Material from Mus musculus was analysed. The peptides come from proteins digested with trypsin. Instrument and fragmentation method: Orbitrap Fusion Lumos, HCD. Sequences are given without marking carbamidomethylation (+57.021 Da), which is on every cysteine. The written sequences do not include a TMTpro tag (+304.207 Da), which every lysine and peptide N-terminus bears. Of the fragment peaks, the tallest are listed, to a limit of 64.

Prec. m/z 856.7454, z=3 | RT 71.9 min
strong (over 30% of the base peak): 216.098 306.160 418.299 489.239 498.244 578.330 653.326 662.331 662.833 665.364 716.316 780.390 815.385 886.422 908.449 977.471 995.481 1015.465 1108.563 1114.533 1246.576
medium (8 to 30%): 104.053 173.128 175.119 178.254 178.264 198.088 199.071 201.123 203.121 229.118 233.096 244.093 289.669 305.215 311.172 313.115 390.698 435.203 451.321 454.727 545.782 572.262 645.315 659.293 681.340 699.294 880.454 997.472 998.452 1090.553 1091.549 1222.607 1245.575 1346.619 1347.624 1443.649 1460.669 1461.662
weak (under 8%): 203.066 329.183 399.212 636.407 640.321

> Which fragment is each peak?
y1 +R at 175.119, y2 +M at 306.160, y3 +E at 435.203, y4 +H at 572.262, y5 +S at 659.293, y6 +G at 716.316, y7 +V at 815.385, y8 +A at 886.422, y9 +E at 1015.465, y10 +V at 1114.533, y11 +M at 1245.575, y12 +T at 1346.619, y13 +N at 1460.669, b1 +L at 418.299, b2 +C at 578.330, b3 +S at 665.364, b4 +D at 780.390, b5 +Q at 908.449, b6 +S at 995.481, b7 +L at 1108.563, b8 +N at 1222.607, y6-NH3 at 699.294, y13-NH3 at 1443.649, b6-H2O at 977.471, b7-H2O at 1090.553, a5 at 880.454, internal SL-CO at 173.128, internal QS-H2O at 198.088, internal SL at 201.123, internal SD at 203.066, internal QS at 216.098, internal VE at 229.118, internal TM at 233.096, internal DQ at 244.093, internal QSL-H2O at 311.172, internal QSL at 329.183, M immonium at 104.053, whole tag at 305.215, b7-H2O isotope at 1091.549, y11 isotope at 1246.576, y12 isotope at 1347.624, y13 isotope at 1461.662

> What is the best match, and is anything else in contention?
LCSDQSLNTMVEAVGSHEMR
Confidence: 99%

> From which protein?
Perilipin-4 (Plin4, O88492), residues 1279 to 1298.

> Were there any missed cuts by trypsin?
No.

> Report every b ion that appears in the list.
b1, b2, b3, b4, b5, b6, b7 and b8.